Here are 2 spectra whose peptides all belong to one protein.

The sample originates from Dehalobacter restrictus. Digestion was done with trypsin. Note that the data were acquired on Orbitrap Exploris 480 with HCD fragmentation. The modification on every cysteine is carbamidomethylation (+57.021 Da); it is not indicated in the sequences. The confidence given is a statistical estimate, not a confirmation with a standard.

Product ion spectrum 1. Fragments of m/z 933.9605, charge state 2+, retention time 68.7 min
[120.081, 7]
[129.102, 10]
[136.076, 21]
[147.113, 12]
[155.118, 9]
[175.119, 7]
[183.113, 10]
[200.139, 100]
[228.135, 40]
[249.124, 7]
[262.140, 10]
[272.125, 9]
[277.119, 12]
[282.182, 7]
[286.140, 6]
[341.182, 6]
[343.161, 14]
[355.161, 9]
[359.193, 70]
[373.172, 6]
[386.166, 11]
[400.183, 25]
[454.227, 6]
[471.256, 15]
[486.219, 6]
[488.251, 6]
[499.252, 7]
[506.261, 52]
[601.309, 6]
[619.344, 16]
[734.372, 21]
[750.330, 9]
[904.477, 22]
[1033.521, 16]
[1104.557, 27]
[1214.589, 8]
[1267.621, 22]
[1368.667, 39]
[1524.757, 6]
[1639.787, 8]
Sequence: NIDGVTYAEGIDIFPDK (confidence 0.99)
Peak labels:
[120.081, 7] = immonium F
[129.102, 10] = y1-H2O
[136.076, 21] = immonium Y
[147.113, 12] = y1
[155.118, 9] = unknown
[175.119, 7] = unknown
[183.113, 10] = unknown
[200.139, 100] = a2
[228.135, 40] = b2
[249.124, 7] = unknown
[262.140, 10] = y2
[272.125, 9] = int DGV
[277.119, 12] = unknown
[282.182, 7] = unknown
[286.140, 6] = int IDG
[341.182, 6] = y3-H2O
[343.161, 14] = b3
[355.161, 9] = unknown
[359.193, 70] = y3
[373.172, 6] = int DGVT
[386.166, 11] = unknown
[400.183, 25] = b4
[454.227, 6] = unknown
[471.256, 15] = a5
[486.219, 6] = unknown
[488.251, 6] = y4-H2O
[499.252, 7] = b5
[506.261, 52] = y4
[601.309, 6] = unknown
[619.344, 16] = y5
[734.372, 21] = y6
[750.330, 9] = unknown
[904.477, 22] = y8
[1033.521, 16] = y9
[1104.557, 27] = y10
[1214.589, 8] = unknown
[1267.621, 22] = y11
[1368.667, 39] = y12
[1524.757, 6] = y14
[1639.787, 8] = y15

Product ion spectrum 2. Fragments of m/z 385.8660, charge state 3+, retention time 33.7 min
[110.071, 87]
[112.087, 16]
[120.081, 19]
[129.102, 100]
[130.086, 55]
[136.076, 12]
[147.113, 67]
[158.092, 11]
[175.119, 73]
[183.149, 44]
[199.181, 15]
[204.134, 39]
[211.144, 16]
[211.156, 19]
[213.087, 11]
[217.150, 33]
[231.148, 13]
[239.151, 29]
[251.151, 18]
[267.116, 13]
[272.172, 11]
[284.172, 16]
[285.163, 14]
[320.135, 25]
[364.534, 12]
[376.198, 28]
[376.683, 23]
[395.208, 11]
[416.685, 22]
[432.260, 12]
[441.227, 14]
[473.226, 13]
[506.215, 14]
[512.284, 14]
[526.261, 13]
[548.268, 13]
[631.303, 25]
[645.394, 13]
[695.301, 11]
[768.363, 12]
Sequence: PILHM[Oxidation]NTEGK (confidence 0.99)
Peak labels:
[110.071, 87] = immonium H
[112.087, 16] = unknown
[120.081, 19] = unknown
[129.102, 100] = y1-H2O
[130.086, 55] = y1-NH3
[136.076, 12] = unknown
[147.113, 67] = y1
[158.092, 11] = unknown
[175.119, 73] = unknown
[183.149, 44] = a2
[199.181, 15] = unknown
[204.134, 39] = y2
[211.144, 16] = b2
[211.156, 19] = unknown
[213.087, 11] = unknown
[217.150, 33] = unknown
[231.148, 13] = b4^2
[239.151, 29] = unknown
[251.151, 18] = unknown
[267.116, 13] = unknown
[272.172, 11] = unknown
[284.172, 16] = unknown
[285.163, 14] = unknown
[320.135, 25] = unknown
[364.534, 12] = p-CH4SO^3
[376.198, 28] = unknown
[376.683, 23] = unknown
[395.208, 11] = unknown
[416.685, 22] = y7^2
[432.260, 12] = unknown
[441.227, 14] = y8-CH4SO^2
[473.226, 13] = y8^2
[506.215, 14] = unknown
[512.284, 14] = unknown
[526.261, 13] = unknown
[548.268, 13] = y5
[631.303, 25] = y6-CH4SO
[645.394, 13] = unknown
[695.301, 11] = y6
[768.363, 12] = y7-CH4SO

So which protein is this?
DegV family EDD domain-containing protein (GQ588_07620, A0A857DGR9).

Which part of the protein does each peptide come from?
NIDGVTYAEGIDIFPDK (31-47), PILHMNTEGK (188-197).

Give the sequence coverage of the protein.
9% of the sequence (27 out of 285 residues).